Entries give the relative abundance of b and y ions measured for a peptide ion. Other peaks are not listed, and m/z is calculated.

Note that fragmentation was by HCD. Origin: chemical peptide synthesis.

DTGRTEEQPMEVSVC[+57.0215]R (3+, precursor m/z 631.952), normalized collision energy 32
175.119 11 y1
217.082 12 b2
335.150 11 y2
395.172 4 b7²⁺
434.218 12 y3
459.202 17 b8²⁺
489.231 26 y8²⁺
507.728 12 b9²⁺
521.250 58 y4
620.318 58 y5
637.770 3 b11²⁺
660.295 16 b6
749.361 87 y6
789.337 41 b7
839.388 3 y14²⁺
880.402 31 y7
917.396 100 b8
977.454 64 y8
1145.489 3 b10
1274.532 7 b11

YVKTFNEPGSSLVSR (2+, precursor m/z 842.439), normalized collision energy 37
175.119 9 y1
262.151 7 y2
263.139 5 b2
361.219 3 y3
391.234 3 b3
492.282 10 b4
561.336 4 y5
639.350 1 b5
648.367 3 y6
705.389 6 y7
711.373 11 y13²⁺
711.867 10 b13²⁺
753.393 1 b6
802.442 100 y8
882.436 1 b7
931.484 15 y9
1045.527 29 y10
1192.596 31 y11
1293.643 32 y12
1421.738 5 y13
1422.726 6 b13

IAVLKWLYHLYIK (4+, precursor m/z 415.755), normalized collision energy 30
147.113 100 y1
185.128 48 b2
260.197 21 y2
284.197 17 b3
337.205 26 y5²⁺
418.737 15 y6²⁺
423.260 47 y3
492.631 14 y11³⁺
516.310 50 y12³⁺
536.344 57 y4
562.834 17 b9²⁺
568.319 41 y8²⁺
632.366 92 y9²⁺
673.403 45 y5
688.908 27 y10²⁺
836.466 77 y6
949.551 47 y7
1135.630 84 y8

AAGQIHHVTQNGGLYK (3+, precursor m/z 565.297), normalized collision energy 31
143.081 43 b2
147.113 35 y1
200.103 11 b3
269.155 7 y5²⁺
310.176 19 y2
328.162 6 b4
390.206 5 y7²⁺
407.720 6 b8²⁺
458.243 7 b9²⁺
522.273 8 b10²⁺
537.303 9 y5
558.793 15 y10²⁺
627.323 35 y11²⁺
636.316 13 b13²⁺
651.346 17 y6
683.865 10 y12²⁺
715.363 16 b7
747.894 11 y13²⁺
776.405 100 y14²⁺
779.405 7 y7
811.924 28 y15²⁺
880.452 16 y8
979.521 11 y9